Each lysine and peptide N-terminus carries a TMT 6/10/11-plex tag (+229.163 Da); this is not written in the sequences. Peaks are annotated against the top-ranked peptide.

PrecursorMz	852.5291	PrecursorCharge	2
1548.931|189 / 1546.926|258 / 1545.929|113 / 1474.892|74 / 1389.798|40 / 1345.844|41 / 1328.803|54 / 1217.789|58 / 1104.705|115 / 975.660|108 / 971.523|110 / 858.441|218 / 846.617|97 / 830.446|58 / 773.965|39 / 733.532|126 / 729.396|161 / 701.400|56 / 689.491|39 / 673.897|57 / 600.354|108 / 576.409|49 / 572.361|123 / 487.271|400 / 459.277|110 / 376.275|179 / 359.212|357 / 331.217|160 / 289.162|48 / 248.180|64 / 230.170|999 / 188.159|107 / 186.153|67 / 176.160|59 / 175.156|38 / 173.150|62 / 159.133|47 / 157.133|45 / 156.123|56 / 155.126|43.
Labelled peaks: 230.170 is tag ion, 487.271 is b2, 359.212 is b1, 858.441 is b5, 376.275 is y1, 729.396 is b4, 331.217 is a1, 733.532 is y2, 572.361 is a3, 1104.705 is y5, 459.277 is a2, 971.523 is b6, 600.354 is b3, 975.660 is y4, 846.617 is y3, 1217.789 is y6, 830.446 is a5, 701.400 is a4, 1345.844 is y7
Putative IDs:
  EQIEELKK (very strong, 99%)
Mods: only the fixed ones
Elemental formula: C68[13C]12H137N14[15N]3O22
Theoretical neutral mass: 1703.0438 Da
Precursor mass error: -0.1 ppm
Intensity explained: 70%
Protein's organism: Pisum sativum
Observed mass: 1703.044 Da
Order not fixed by the main ion series: none

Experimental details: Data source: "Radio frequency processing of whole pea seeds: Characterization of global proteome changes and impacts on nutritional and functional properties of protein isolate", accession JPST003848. The biological material was derived from Lathyrus oleraceus subsp. oleraceus. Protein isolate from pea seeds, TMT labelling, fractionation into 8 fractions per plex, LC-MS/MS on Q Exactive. Enzyme used for proteolysis: trypsin. The fragmentation method was HCD, and the measurements were made on Q Exactive.